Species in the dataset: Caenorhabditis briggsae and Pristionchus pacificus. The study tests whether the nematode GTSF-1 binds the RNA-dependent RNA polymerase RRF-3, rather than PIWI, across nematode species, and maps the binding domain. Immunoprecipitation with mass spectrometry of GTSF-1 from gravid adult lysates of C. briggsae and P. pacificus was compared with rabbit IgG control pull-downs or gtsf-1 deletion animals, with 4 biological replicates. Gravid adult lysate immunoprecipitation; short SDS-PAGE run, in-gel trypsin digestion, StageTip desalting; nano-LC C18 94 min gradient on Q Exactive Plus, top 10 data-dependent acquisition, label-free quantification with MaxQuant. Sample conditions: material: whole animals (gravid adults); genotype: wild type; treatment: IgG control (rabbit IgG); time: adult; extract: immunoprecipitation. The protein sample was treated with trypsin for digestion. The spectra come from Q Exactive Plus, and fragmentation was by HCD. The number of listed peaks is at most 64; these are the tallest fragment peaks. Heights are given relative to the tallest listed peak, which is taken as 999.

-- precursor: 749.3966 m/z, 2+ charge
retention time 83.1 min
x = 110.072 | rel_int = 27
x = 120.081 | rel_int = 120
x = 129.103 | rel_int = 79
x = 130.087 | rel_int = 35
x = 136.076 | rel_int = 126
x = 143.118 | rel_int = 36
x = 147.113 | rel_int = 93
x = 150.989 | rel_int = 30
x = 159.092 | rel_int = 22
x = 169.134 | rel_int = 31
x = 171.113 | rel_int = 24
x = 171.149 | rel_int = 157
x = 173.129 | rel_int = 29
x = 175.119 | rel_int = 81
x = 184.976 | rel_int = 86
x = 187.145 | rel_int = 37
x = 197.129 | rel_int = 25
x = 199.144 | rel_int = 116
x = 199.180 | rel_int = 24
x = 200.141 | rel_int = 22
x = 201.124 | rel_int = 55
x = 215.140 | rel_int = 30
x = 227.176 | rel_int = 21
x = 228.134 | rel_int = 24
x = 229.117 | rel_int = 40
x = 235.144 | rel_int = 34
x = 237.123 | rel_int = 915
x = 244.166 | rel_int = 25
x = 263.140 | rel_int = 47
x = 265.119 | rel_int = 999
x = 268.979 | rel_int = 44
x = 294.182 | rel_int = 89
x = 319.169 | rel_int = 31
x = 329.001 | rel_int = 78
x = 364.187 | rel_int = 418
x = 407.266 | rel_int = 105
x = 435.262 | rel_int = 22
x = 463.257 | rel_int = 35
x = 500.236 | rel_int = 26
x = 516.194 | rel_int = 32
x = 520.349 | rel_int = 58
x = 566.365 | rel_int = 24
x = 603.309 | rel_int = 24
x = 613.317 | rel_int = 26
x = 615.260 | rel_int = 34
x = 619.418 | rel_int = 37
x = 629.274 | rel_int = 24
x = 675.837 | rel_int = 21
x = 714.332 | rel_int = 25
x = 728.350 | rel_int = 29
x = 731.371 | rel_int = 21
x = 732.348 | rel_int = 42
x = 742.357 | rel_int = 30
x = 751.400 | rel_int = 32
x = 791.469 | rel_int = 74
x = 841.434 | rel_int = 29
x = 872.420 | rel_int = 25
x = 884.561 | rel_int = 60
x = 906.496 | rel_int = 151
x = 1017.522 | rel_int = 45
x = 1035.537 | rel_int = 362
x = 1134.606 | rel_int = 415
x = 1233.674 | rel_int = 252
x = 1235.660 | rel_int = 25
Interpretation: TYVVEDGDVILFK - almost certain
PTMs: none | Calculated mass: 1496.7763 Da | Bonds covered: 10 of 12 | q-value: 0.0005 | Source protein: Obg-like ATPase 1 (WBGene00096020, A0A454XM44) | Residues: 372-384 | Species: Pristionchus pacificus | Observed mass: 1496.779 Da | Order taken from the database: T1-Y2, G7-D8
Peak identities:
m/z 265.119: b2
m/z 237.123: a2
m/z 364.187: b3
m/z 1134.606: y10
m/z 1035.537: y9
m/z 1233.674: y11
m/z 171.149: internal VV-CO
m/z 906.496: y8
m/z 136.076: immonium Y
m/z 120.081: immonium F
m/z 199.144: internal VV
m/z 407.266: y3
m/z 147.113: y1
m/z 294.182: y2
m/z 129.103: y1-H2O
m/z 791.469: y7
m/z 520.349: y4
m/z 201.124: internal VE-CO
m/z 263.140: internal YV
m/z 1017.522: y9-H2O
m/z 229.117: internal VE
m/z 619.418: y5
m/z 463.257: b4
m/z 130.087: y1-NH3
m/z 235.144: internal YV-CO
m/z 199.180: internal IL-CO
m/z 435.262: a4
m/z 227.176: internal IL